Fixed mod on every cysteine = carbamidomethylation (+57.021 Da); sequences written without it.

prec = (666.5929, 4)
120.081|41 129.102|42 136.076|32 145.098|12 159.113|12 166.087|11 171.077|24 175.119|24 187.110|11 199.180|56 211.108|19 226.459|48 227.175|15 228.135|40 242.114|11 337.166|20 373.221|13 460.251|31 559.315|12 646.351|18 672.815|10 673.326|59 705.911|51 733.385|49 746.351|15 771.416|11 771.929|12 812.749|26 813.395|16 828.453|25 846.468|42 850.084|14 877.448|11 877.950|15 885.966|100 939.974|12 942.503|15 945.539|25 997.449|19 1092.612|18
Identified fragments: 175.119 y1, 373.221 y3, 187.110 y3^2, 460.251 y4, 559.315 y5, 646.351 y6, 733.385 y7, 846.468 y8, 945.539 y9, 1092.612 y10, 939.974 y17^2, 812.749 y22^3, 228.135 b2, 828.453 y8-H2O, 211.108 b2-NH3, 120.081 Imm-F, 136.076 Imm-Y
Top hit: VQSVDKQYNDGLSHFVISSVSPTR
Confidence: very likely
Modifications: none; Error: +2.8 ppm; Share of listed intensity explained: 42%; Protein: Laminin subunit alpha-4 (LAMA4, Q16363); Location: 1300-1323; Neutral mass: 2662.342 Da

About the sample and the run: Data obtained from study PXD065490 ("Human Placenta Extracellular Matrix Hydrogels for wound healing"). The sample is from Homo sapiens. Enzyme: trypsin. Instrument of acquisition: Orbitrap Exploris 480.